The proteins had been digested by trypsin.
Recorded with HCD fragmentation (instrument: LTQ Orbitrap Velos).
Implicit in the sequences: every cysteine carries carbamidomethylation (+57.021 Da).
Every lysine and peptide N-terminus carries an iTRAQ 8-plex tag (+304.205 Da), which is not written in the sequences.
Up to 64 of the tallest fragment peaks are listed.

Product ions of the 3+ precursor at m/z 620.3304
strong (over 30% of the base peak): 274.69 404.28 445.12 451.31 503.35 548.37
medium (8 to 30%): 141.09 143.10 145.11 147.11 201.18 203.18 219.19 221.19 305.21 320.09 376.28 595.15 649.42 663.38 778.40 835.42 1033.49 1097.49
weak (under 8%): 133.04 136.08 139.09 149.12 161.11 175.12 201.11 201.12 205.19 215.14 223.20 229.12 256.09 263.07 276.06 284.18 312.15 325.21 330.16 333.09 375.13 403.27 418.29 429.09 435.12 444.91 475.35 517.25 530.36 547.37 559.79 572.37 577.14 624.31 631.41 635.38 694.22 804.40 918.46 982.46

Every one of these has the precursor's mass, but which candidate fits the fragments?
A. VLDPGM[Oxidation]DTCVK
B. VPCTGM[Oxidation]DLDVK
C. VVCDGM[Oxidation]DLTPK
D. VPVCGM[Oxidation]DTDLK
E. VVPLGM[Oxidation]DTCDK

The answer is C.

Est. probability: 99%
Peak assignments: 548.37 y2; 404.28 b1; 451.31 y1; 503.35 b2; 274.69 y2 2+; 835.42 b5; 778.40 b4; 1097.49 b7; 305.21 tag ion; 1033.49 b7-CH4SO; 649.42 y3; 663.38 b3; 376.28 a1; 320.09 int(DGM[Oxidation]); 333.09 int(CDG); 133.04 Imm-C(cam); 201.12 int(DL-CO); 435.12 int(DGM[Oxidation]D); 276.06 int(CD); 215.14 int(LT); 330.16 int(DLT); 263.07 int(M[Oxidation]D); 475.35 a2; 635.38 a3; 918.46 b6-CH4SO; 982.46 b6; 631.41 y3-H2O; 325.21 y3 2+; 530.36 y2-H2O; 229.12 int(DL); 375.13 int(VCD); 312.15 int(DLT-H2O)